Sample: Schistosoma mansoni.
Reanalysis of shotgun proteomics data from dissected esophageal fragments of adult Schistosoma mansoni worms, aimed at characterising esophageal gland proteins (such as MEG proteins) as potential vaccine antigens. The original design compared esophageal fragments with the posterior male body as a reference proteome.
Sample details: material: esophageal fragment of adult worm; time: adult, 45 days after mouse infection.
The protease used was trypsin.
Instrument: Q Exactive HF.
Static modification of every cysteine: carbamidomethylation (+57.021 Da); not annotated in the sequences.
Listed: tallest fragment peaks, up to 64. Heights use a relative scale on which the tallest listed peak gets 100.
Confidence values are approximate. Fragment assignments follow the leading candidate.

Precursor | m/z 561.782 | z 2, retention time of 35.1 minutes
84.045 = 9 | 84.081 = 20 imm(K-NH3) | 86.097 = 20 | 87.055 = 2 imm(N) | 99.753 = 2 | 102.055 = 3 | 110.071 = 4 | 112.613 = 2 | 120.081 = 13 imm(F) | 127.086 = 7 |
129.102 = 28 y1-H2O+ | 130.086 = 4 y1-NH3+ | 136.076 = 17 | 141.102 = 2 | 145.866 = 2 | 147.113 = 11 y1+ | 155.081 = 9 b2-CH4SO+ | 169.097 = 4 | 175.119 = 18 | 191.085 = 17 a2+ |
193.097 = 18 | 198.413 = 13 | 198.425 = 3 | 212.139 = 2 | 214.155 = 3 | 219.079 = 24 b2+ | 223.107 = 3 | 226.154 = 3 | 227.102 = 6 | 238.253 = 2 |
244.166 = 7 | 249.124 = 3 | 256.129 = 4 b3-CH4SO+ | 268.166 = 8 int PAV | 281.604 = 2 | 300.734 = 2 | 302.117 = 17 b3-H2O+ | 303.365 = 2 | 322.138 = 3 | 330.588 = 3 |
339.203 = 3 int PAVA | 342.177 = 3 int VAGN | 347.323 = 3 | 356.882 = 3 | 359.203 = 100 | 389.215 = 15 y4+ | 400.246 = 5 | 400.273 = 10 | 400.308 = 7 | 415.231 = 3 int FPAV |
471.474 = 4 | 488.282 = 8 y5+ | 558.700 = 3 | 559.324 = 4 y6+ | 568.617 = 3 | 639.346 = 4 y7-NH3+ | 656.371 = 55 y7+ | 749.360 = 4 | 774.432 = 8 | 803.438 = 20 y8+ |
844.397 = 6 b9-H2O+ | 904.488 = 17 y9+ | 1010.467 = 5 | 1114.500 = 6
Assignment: M(ox)ATFPAVAGNK
Chance of being right: 0.99
Modified residues: oxidation on M1 | Chemical formula: C49H79N13O15S | Calculated mass: 1121.5539 Da | Share of listed intensity explained: 47% | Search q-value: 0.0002 | Protein: Ubiquitin carboxyl-terminal hydrolase 7 (A0A3Q0KIU5) | Organism: Schistosoma mansoni